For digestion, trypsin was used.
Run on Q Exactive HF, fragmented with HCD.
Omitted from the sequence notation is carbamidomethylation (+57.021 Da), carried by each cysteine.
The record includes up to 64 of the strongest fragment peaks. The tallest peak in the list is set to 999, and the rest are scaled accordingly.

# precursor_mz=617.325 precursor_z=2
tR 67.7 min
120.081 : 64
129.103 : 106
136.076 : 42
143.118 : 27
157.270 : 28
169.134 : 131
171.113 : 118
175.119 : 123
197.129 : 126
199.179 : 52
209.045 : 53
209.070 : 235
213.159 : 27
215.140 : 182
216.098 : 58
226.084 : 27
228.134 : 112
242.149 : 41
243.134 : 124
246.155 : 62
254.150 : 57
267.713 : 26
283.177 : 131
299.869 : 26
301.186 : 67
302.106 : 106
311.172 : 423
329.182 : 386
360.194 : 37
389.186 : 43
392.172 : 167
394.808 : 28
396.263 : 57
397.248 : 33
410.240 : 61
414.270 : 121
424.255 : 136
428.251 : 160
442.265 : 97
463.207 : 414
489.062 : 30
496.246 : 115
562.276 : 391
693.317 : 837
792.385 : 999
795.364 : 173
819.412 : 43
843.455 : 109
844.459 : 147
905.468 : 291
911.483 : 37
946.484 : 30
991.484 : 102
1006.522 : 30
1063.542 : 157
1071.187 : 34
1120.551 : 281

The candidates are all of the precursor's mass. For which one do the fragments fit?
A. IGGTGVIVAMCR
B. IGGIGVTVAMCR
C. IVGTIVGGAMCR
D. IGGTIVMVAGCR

IGGTIVMVAGCR, candidate D. Per candidate, the matched b and y ions number 8 for A, 6 for B, 3 for C and 14 for D.

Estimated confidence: 99%
Ions assigned: 792.385 y7, 693.317 y6, 311.172 b4-H2O, 463.207 y4, 562.276 y5, 329.182 b4, 905.468 y8, 1120.551 y11, 215.140 TI internal, 392.172 y3, 1063.542 y10, 424.255 b5-H2O, 197.129 TI-H2O internal, 175.119 y1, 414.270 a5, 171.113 b2, 228.134 b3, 442.265 b5, 301.186 a4, 216.098 GGT internal, 1006.522 y9, 143.118 a2, 213.159 IV internal